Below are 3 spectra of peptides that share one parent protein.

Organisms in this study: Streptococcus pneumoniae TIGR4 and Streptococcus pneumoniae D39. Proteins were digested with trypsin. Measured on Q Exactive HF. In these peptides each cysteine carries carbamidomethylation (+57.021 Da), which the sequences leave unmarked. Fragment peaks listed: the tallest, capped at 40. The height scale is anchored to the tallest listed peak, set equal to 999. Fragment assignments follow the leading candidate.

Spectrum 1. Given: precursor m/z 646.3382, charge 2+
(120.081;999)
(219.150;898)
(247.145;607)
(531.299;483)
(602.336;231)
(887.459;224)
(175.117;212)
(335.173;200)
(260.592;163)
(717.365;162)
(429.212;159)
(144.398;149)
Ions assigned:
immonium F	120.081
a2	219.150
b2	247.145
y5	531.299
y6	602.336
y9	887.459
y3	335.173
y7	717.365
Sequences that fit:
1. FVASGIDAPVGMK - very strong

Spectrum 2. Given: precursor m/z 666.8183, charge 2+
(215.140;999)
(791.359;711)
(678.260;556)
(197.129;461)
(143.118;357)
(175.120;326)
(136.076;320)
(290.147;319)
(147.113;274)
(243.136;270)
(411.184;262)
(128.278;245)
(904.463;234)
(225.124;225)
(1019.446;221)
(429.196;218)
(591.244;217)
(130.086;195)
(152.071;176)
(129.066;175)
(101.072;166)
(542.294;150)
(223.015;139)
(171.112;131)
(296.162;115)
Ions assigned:
a2	215.140
y7	791.359
y6	678.260
y1	175.120
y2	290.147
b2	243.136
b4-18	411.184
b2-18	225.124
y9	1019.446
b4	429.196
y5	591.244
b3-18	296.162
Sequences that fit:
1. ELADIISGEDDR - very strong

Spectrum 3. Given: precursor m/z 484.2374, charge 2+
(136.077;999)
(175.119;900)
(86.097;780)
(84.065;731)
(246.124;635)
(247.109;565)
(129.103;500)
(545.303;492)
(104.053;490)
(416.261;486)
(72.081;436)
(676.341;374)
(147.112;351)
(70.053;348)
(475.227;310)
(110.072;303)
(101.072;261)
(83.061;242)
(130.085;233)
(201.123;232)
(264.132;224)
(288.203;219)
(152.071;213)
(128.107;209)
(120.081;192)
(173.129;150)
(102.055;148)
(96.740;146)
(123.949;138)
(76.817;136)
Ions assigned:
immonium Y	136.077
y1	175.119
immonium L/I	86.097
y4	545.303
immonium M	104.053
y3	416.261
y5	676.341
prec-18^2	475.227
a1	101.072
a2	264.132
y2	288.203
immonium E	102.055
Sequences that fit:
1. QYMEQIR - very strong

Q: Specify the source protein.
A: Phospho-2-dehydro-3-deoxyheptonate aldolase (SPD_1510, A0A0H2ZNQ6, Streptococcus pneumoniae).

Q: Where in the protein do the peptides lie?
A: ELADIISGEDDR (35-46), FVASGIDAPVGMK (169-181), QYMEQIR (271-277).

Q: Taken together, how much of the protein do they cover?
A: The peptides cover 32 of the 343 residues, i.e. 9%.